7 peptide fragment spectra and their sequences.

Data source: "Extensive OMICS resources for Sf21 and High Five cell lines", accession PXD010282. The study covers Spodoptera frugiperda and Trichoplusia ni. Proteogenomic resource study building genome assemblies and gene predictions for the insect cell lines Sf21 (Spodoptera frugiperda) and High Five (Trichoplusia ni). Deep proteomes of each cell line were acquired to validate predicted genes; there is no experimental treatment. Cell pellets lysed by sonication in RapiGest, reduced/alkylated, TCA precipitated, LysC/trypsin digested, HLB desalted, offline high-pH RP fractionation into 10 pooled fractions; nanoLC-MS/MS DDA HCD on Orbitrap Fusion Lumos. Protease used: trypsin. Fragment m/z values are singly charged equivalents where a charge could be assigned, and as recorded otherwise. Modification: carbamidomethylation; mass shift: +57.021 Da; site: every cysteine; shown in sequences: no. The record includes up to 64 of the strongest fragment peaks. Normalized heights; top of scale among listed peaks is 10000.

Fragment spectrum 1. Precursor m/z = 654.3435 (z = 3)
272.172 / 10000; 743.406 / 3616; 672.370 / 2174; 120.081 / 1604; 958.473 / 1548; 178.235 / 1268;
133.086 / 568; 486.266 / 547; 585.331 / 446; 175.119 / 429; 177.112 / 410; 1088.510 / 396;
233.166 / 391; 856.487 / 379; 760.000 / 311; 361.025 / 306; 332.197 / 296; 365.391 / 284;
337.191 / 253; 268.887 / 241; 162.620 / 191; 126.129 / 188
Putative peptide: TGNPVMSTVAFLASVVDPR (high, 90%)
Identified fragments: Imm-F (120.08) | y1 (175.12) | y2 (272.17) | int(AFL) (332.20) | y4 (486.27) | y5 (585.33) | y6 (672.37) | y7 (743.41) | y8 (856.49) | b10 (958.47) | b11-NH3 (1088.51)

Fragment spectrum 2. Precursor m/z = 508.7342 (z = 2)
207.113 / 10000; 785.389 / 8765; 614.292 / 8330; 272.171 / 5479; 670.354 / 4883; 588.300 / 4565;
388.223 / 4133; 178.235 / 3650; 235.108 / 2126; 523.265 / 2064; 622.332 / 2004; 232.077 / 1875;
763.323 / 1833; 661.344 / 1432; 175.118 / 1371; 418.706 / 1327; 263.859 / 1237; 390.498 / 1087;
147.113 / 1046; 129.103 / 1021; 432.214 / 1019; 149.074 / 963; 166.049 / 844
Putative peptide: ACYVYQGR (very high, 98%)
Identified fragments: y1 (175.12) | b2 (232.08) | y4 (523.27) | y5 (622.33) | y6 (785.39)

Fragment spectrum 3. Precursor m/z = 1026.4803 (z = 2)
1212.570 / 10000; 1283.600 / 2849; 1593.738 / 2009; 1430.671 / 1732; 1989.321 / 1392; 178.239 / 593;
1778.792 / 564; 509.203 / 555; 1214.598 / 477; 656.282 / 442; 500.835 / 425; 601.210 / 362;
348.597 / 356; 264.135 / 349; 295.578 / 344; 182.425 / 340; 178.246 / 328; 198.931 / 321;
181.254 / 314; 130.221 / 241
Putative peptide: IPTM[+15.9949]YFAPQSEYFANTR (high, 90%)
Identified fragments: int(PTM[+15.9949]Y) (509.20) | y10 (1212.57) | y11 (1283.60) | y12 (1430.67) | y13 (1593.74)

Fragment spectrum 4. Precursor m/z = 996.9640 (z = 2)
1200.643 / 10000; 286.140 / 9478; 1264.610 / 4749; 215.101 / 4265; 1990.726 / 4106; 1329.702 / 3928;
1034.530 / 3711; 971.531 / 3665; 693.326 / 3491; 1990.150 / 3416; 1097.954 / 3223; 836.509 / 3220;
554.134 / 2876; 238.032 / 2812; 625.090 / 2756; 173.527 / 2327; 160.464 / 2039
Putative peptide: VDAADQEMVELVEM[+15.9949]EIR (high, 90%)
Identified fragments: b2 (215.10) | b3 (286.14) | y5 (693.33) | y8 (1034.53) | y10 (1264.61)

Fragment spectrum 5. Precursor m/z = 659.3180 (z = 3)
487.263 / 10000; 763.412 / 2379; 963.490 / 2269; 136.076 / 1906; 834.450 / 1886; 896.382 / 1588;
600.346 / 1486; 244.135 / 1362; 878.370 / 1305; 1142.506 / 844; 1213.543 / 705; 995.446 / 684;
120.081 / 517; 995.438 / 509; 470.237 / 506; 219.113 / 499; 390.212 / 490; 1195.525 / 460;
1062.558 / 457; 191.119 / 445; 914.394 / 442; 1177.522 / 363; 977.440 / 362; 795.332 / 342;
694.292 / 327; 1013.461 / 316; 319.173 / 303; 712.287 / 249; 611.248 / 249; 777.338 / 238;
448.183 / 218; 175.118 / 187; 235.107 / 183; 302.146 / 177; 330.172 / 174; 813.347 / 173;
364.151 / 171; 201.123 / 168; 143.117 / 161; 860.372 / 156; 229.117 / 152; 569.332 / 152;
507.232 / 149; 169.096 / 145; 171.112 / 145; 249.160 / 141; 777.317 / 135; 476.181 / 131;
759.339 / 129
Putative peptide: FAGGDYTTTVEAYIPASGR (very high, 99%)
Identified fragments: Imm-F (120.08) | Imm-Y (136.08) | int(PA) (169.10) | y1 (175.12) | a2 (191.12) | int(TV) (201.12) | b2 (219.11) | int(VE) (229.12) | int(AY) (235.11) | y5 2+ (244.14) | y3-NH3 (302.15) | y3 (319.17) | int(EAY) (364.15) | y4 (390.21) | b5 (448.18) | y5-NH3 (470.24) | y5 (487.26) | y6 (600.35) | b6 (611.25) | b7-H2O (694.29) | b7 (712.29) | y7 (763.41) | b8-H2O (795.33) | b8 (813.35) | y8 (834.45) | b9-H2O (896.38) | b9 (914.39) | y9 (963.49) | b10-H2O (995.45) | b10 (1013.46) | y10 (1062.56) | b11 (1142.51) | b12-H2O (1195.53) | b12 (1213.54)

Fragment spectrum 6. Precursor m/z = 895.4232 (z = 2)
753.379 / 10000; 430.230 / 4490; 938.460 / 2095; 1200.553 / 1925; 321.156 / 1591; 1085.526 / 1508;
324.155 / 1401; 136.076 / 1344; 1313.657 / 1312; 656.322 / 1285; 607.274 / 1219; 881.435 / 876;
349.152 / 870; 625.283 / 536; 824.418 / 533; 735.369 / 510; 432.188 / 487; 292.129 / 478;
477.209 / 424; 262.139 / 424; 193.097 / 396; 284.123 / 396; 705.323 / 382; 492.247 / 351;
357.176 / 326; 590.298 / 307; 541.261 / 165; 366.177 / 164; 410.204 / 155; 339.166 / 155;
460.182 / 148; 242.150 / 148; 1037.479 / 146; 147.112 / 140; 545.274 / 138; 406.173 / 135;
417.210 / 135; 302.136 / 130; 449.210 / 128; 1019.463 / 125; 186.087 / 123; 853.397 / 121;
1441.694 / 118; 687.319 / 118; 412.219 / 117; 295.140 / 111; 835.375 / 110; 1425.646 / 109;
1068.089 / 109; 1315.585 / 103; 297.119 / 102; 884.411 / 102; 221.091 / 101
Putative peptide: AGGYQLDFGGAPPEPADK (very high, 99%)
Identified fragments: Imm-Y (136.08) | y1 (147.11) | b3 (186.09) | int(GY-CO) (193.10) | int(GY) (221.09) | int(QL) (242.15) | y2 (262.14) | int(PAD) (284.12) | int(YQ) (292.13) | a4 (321.16) | int(PPE) (324.16) | b4 (349.15) | int(QLD) (357.18) | int(GGYQ) (406.17) | y4-H2O (412.22) | y4 (430.23) | b5-NH3 (460.18) | b5 (477.21) | int(PPEPA) (492.25) | y5-H2O (541.26) | b6 (590.30) | int(PPEPAD) (607.27) | y6 (656.32) | b7-H2O (687.32) | b7 (705.32) | y7-H2O (735.37) | y7 (753.38) | y8 (824.42) | b8-NH3 (835.38) | y9 (881.44) | y10 (938.46) | b11-H2O (1019.46) | b11 (1037.48) | y11 (1085.53) | y12 (1200.55) | y13 (1313.66) | y14 (1441.69)

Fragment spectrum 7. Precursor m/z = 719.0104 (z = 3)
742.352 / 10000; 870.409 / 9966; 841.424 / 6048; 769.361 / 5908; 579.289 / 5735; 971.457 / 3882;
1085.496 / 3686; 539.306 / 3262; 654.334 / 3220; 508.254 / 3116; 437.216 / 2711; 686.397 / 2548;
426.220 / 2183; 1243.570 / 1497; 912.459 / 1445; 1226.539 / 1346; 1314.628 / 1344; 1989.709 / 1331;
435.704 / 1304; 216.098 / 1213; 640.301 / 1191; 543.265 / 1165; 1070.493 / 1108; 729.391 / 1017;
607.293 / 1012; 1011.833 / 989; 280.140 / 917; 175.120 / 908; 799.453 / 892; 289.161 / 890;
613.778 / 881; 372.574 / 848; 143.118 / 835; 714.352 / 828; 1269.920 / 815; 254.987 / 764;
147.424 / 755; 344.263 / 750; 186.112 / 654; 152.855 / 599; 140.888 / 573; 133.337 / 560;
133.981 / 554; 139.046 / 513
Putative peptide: DAIHAAYVAGTNTTDDLHNR (very high, 99%)
Identified fragments: y1 (175.12) | int(TN) (216.10) | int(HAA) (280.14) | y2 (289.16) | y3 (426.22) | y7 2+ (435.70) | b4 (437.22) | b5 (508.25) | y4 (539.31) | b6 (579.29) | y11-NH3 2+ (613.78) | y5 (654.33) | b7 (742.35) | y6 (769.36) | b8 (841.42) | y7 (870.41) | b9 (912.46) | y8 (971.46) | y9 (1085.50) | y11-NH3 (1226.54) | y11 (1243.57)